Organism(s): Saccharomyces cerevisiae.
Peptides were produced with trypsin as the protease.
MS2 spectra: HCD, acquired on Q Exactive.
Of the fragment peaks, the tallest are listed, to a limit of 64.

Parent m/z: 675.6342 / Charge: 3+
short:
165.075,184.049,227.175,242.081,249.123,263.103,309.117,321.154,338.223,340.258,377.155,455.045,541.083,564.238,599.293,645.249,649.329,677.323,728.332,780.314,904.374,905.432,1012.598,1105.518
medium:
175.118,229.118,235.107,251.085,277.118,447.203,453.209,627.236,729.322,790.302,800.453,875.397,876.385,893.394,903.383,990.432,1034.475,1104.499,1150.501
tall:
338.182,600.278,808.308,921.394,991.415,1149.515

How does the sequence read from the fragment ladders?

The precursor ion (m/z 675.6342, charge 3+) has a neutral mass of 2023.881 Da.

Here is the y series, read from the C-terminus and starting from water plus a proton (19.018):
y1 175.118: +156.100 = R
y2 338.182: +163.064 = Y
y3 453.209: +115.027 = perhaps D
y4 600.278: +147.069 = F
y5 729.322: +129.044 = E
y6 876.385: +147.063 = F
y7 991.415: +115.030 = D
y8 1104.499: +113.084 = L/I
The gap from the last y ion to the whole peptide (MH+) is 920.39, which corresponds to a stretch of undetermined residues

b ions, from the N-terminus, starting at a proton (1.007):
b? 645.249: +644.242 = a stretch of undetermined residues
b? 808.308: +163.059 = Y
b? 921.394: +113.086 = L/I
b? 1034.475: +113.081 = L/I
b? 1149.515: +115.040 = D

The steps fix {644.242}YLLDFEF{115.027}YR, where a mass stands for residues that they leave open. L stands for leucine or isoleucine, which have the same mass.

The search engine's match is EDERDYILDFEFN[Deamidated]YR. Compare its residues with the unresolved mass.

EDERD weighs 644.240, for the gap of 644.242.
N[Deamidated] weighs 115.027, for the gap of 115.027.
The peptide's calculated mass is 2023.880 Da.

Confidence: near certain, 99%
Peak identities: 175.118 [y1]; 338.182 [y2]; 453.209 [y3]; 600.278 [y4]; 729.322 [y5]; 876.385 [y6]; 991.415 [y7]; 1104.499 [y8]; 645.249 [b5]; 808.308 [b6]; 921.394 [b7]; 1034.475 [b8]; 1149.515 [b9]; 321.154 [y2-NH3]; 627.236 [b5-H2O]; 790.302 [b6-H2O]; 903.383 [b7-H2O]; 904.374 [b7-NH3]; 780.314 [a6]; 893.394 [a7]; 227.175 [internal IL]; 229.118 [internal LD]; 235.107 [internal DF-CO]; 249.123 [internal FE-CO]; 263.103 [internal DF]; 277.118 [internal FE]; 564.238 [internal ERDY]